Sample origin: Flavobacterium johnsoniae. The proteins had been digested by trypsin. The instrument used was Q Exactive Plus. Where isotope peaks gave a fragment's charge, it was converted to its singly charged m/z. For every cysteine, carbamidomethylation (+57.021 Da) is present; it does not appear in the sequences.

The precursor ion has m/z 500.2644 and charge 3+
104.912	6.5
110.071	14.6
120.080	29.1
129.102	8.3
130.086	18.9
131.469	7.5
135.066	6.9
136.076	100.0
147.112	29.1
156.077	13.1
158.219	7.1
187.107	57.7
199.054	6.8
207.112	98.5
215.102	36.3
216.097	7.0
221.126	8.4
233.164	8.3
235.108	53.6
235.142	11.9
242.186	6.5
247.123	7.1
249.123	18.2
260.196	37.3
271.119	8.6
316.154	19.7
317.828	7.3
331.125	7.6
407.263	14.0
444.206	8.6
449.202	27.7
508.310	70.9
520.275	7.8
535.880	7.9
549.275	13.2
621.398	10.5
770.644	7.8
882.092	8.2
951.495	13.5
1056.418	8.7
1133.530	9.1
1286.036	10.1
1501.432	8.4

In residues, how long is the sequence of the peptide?
Residue count: 13.

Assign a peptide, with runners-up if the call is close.
1. AYVDVTDNLTFLK (prob. 99%)

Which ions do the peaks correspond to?
y1	147.112
y2	260.196
y3	407.263
y4	508.310
y5	621.398
b2	235.108
b4	449.202
y1-H2O	129.102
y1-NH3	130.086
y2-H2O	242.186
a2	207.112
internal VD-CO	187.107
internal VD	215.102
internal TF-CO	221.126
internal TF	249.123
internal TDN	331.125
internal TDNL	444.206
Imm-F	120.080
Imm-Y	136.076

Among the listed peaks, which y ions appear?
y1, y2, y3, y4 and y5.